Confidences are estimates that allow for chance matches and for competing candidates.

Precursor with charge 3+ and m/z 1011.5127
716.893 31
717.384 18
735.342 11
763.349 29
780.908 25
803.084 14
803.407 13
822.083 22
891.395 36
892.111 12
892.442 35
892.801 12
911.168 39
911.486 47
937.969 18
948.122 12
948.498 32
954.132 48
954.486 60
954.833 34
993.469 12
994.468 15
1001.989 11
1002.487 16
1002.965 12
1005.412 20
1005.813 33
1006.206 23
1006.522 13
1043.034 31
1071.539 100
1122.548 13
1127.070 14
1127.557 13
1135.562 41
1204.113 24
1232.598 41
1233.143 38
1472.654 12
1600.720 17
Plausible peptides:
1. GDEGPIGHQGPIGQEGAPGRPGSPGLPGMPGR	fairly high, 90%
Monoisotopic mass: 3031.4682 Da | Backbone bonds with an ion: 8 of 31 | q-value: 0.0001
Marked peaks: 1071.539 y23++, 1135.562 y24++, 1232.598 y26++, 891.395 b9+, 1005.813 prec-NH3+++, 1043.034 y22++, 763.349 b8+, 780.908 y17++, 1204.113 y25++, 937.969 y20++, 1600.720 b17+, 1127.070 y24-NH3++, 1472.654 b15+, 735.342 a8+

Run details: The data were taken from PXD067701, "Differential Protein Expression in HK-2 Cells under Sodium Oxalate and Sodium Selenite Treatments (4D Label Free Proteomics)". This sample is of Homo sapiens origin. Experimental condition: strain: HK-2; material: cells. Digestion was done with trypsin. Measured on Q Exactive (HCD).